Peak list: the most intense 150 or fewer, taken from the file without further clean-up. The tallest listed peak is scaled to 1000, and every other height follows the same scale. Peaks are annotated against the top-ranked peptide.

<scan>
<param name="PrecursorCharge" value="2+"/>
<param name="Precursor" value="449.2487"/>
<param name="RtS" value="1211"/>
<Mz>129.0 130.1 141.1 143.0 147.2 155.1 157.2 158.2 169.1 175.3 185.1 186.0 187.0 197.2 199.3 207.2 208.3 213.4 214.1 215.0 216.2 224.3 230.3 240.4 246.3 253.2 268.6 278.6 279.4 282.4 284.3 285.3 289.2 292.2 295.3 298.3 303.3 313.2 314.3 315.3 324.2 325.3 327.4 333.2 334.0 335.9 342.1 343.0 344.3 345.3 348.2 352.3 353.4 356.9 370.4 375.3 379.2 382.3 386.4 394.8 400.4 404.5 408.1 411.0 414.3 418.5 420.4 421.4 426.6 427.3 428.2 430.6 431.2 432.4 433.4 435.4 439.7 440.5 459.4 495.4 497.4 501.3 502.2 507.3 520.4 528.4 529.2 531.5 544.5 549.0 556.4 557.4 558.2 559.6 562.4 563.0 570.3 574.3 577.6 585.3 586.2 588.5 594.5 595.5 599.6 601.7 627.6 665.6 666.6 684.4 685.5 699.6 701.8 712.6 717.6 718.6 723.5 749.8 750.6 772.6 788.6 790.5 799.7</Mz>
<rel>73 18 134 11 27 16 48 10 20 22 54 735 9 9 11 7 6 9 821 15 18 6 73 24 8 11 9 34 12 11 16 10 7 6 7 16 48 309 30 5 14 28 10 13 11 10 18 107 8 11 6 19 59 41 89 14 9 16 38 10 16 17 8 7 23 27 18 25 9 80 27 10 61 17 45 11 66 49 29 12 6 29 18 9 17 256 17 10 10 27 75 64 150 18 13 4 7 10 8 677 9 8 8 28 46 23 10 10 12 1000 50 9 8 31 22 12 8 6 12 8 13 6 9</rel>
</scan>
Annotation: y1-H2O at 157.2; y1 at 175.3; a2 at 186.0; b2 at 214.1; y3 at 303.3; b3 at 313.2; y7++ at 343.0; b4 at 370.4; y4-NH3 at 414.3; y4 at 431.2; y4 isotope at 432.4; y5 at 528.4; y5 isotope at 529.2; y6 at 585.3; y6 isotope at 586.2; b6 at 595.5; y7 at 684.4; y7 isotope at 685.5
Top hit: [Carbamidomethyl]-GVVGPQGAR
How sure: tentative

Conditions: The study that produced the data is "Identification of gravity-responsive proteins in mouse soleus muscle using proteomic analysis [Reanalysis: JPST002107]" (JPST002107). Species of origin: Mus musculus. Proteins were subjected to digestion with trypsin. The mass spectrometer used was LTQ Orbitrap Elite, with CID as the fragmentation method. MS2 resolution: low (0.5 m/z tolerance).